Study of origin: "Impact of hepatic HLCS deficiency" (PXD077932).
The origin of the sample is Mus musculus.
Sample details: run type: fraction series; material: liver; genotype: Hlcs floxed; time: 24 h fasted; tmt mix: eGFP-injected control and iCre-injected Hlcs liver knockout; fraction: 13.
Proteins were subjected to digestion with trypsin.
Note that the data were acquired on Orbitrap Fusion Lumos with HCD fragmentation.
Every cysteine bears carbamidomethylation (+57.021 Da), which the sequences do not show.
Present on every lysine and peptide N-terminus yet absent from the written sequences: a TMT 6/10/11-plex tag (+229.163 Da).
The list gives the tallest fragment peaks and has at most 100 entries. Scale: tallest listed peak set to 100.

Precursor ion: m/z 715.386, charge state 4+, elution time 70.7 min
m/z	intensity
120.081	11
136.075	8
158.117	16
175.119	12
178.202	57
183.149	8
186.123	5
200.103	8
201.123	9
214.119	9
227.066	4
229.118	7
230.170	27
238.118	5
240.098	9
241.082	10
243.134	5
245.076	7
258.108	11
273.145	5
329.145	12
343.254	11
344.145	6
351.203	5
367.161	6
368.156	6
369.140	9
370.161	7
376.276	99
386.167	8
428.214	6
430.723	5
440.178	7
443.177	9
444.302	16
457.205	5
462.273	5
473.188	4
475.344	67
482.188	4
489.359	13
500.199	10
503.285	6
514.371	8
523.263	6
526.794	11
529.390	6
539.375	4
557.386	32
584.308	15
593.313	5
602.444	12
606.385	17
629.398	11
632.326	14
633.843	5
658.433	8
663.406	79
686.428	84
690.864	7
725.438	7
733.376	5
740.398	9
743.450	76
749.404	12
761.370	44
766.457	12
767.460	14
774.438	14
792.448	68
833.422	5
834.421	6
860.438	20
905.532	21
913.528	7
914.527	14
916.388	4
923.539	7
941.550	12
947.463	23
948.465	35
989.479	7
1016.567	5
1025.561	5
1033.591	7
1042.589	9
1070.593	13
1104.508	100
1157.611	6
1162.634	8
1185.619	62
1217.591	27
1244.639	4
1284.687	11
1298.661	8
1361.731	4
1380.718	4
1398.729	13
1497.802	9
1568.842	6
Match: ITLEGPTEDVNVAQEQIEGMVK (high)
Chemical formula: C118[13C]8H210N28[15N]2O42S
Explained intensity: 56%
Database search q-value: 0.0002
Protein match: Vigilin (Hdlbp, Q8VDJ3)
Precursor neutral mass: 2857.515 Da
Residues whose order the peaks leave open: P6-T7
Annotated peaks: 376.276 y1 +K, 475.344 y2 +V, 606.385 y3 +M, 663.406 y4 +G, 792.448 y5 +E, 905.532 y6 +I, 1033.591 y7 +Q, 1162.634 y8 +E, 1361.731 y10 +AQ, 343.254 b1 +I, 444.302 b2 +T, 557.386 b3 +L, 686.428 b4 +E, 743.450 b5 +G, 941.550 b7 +PT, 1070.593 b8 +E, 1185.619 b9 +D, 1284.687 b10 +V, 1398.729 b11 +N, 1497.802 b12 +V, 1568.842 b13 +A, 774.438 y5-H2O, 1016.567 y7-NH3, 539.375 b3-H2O, 725.438 b5-H2O, 923.539 b7-H2O, 1380.718 b11-H2O, 529.390 a3, 658.433 a4, 186.123 internal VN-CO, 200.103 internal AQ, 214.119 internal VN, 227.066 internal ED-H2O, 240.098 internal QE-H2O, 243.134 internal LE, 245.076 internal ED, 258.108 internal QE, 329.145 internal DVN, 344.145 internal EDV, 368.156 internal QEQ-H2O, 386.167 internal QEQ, 428.214 internal DVNV, 443.177 internal PTED, 457.205 internal AQEQ, 230.170 tag ion